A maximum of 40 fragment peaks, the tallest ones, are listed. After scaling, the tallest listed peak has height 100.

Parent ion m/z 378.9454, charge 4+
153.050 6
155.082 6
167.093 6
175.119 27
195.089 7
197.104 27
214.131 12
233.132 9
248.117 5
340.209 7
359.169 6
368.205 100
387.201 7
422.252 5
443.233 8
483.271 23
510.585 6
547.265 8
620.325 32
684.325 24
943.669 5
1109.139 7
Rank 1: GRPGPVAGHHQM[Oxidation]PR
How sure: 0.90
PTMs: oxidation on M12
Chemical formula: C63H101N25O17S
Precursor error: -0.2 ppm
Intensity explained: 84%
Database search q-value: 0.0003
Protein's organism: Homo sapiens
Order taken from the database: G1-R2, P3-G4, V6-H9, Q11-P13
Assigned peaks: 155.082 is int(PG) | 167.093 is int(GH-28) | 175.119 is y1 | 195.089 is int(GH) | 197.104 is b2-17 | 214.131 is b2 | 233.132 is b5^2 | 340.209 is a4 | 368.205 is b4 | 483.271 is y4-64 | 547.265 is y4 | 620.325 is y5-64 | 684.325 is y5

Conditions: The sample was taken from Homo sapiens. The peptides come from proteins digested with trypsin. Note that the instrument was Q Exactive HF.